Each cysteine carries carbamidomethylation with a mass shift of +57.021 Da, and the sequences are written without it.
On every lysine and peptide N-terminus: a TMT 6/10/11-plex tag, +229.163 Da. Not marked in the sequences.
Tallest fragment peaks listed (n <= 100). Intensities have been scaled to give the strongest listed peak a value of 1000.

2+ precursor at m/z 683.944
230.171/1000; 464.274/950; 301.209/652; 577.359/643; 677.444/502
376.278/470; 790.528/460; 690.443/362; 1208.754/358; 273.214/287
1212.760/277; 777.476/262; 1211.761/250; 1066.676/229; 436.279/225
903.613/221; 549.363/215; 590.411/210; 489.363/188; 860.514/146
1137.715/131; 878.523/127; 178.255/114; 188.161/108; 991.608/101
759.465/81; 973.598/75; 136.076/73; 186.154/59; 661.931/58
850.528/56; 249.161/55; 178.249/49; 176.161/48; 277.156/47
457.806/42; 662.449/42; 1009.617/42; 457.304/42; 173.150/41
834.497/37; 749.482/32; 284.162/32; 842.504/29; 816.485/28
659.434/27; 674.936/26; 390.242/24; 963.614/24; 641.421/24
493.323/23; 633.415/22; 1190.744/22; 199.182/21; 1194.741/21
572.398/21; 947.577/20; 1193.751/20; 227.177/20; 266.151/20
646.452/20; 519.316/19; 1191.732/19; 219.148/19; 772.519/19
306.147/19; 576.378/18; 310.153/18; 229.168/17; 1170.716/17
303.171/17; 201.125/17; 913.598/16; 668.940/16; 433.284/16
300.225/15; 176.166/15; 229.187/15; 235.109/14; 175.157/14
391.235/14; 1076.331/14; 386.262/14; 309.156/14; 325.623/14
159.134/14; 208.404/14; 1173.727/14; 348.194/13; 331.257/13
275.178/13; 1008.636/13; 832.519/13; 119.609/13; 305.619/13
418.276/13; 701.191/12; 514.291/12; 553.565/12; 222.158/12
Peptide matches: {"AYILSTLK": 0.99}
Formula: C59[13C]8H113N11[15N]2O16
Intensity explained: 76%
Cleavages seen: 7 of 7
Protein match: Stage 0 sporulation protein A homolog (Dhaf_4674, B8FXS0)
Protein positions: 425-432
Organism: Desulfitobacterium hafniense
Peak assignments:
| m/z | ion |
|---|---|
| 376.278 | y1 |
| 489.363 | y2 |
| 590.411 | y3 |
| 677.444 | y4 |
| 790.528 | y5 |
| 903.613 | y6 |
| 1066.676 | y7 |
| 301.209 | b1 |
| 464.274 | b2 |
| 577.359 | b3 |
| 690.443 | b4 |
| 777.476 | b5 |
| 878.523 | b6 |
| 991.608 | b7 |
| 572.398 | y3-H2O |
| 659.434 | y4-H2O |
| 772.519 | y5-H2O |
| 759.465 | b5-H2O |
| 860.514 | b6-H2O |
| 973.598 | b7-H2O |
| 273.214 | a1 |
| 436.279 | a2 |
| 549.363 | a3 |
| 662.449 | a4 |
| 749.482 | a5 |
| 850.528 | a6 |
| 963.614 | a7 |
| 674.936 | p-H2O²⁺ |
| 199.182 | internal IL-CO |
| 201.125 | internal LS |
| 227.177 | internal IL |
| 249.161 | internal YI-CO |
| 277.156 | internal YI |
| 390.242 | internal YIL |
| 136.076 | imm Y |
| 230.171 | intact tag |

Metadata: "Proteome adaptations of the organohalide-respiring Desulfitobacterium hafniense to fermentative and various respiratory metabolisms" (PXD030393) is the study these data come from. Sample origin: Desulfitobacterium hafniense DCB-2. Sample details: strain: DCB-2; material: cells; extract: OFF-Gel peptide fraction; fraction: 12. The digest was prepared with trypsin. Which instrument and fragmentation? Orbitrap Fusion Lumos and HCD.